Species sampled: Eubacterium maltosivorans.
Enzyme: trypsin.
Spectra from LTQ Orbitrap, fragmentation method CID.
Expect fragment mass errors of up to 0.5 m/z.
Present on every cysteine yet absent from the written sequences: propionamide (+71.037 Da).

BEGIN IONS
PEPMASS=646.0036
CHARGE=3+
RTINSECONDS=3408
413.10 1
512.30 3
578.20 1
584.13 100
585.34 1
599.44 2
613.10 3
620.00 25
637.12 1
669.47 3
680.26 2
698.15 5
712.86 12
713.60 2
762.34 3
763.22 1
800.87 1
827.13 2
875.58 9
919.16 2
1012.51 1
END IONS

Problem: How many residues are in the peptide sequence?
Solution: 18 residues.

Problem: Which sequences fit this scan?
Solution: VSPEVSVPEPDPAETVRK (0.99)

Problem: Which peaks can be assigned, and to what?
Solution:
m/z 1012.51: y9
m/z 620.00: y11(2+) +PE
m/z 669.47: y12(2+) +V
m/z 712.86: y13(2+) +S
m/z 762.34: y14(2+) +V
m/z 875.58: y16(2+) +PE
m/z 584.13: y16(3+)
m/z 613.10: y17(3+) +S
m/z 512.30: b5
m/z 698.15: b7 +SV
m/z 680.26: b7-H2O

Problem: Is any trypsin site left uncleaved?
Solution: Yes; the enzyme missed 1, after R17.

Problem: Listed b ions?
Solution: b5 and b7.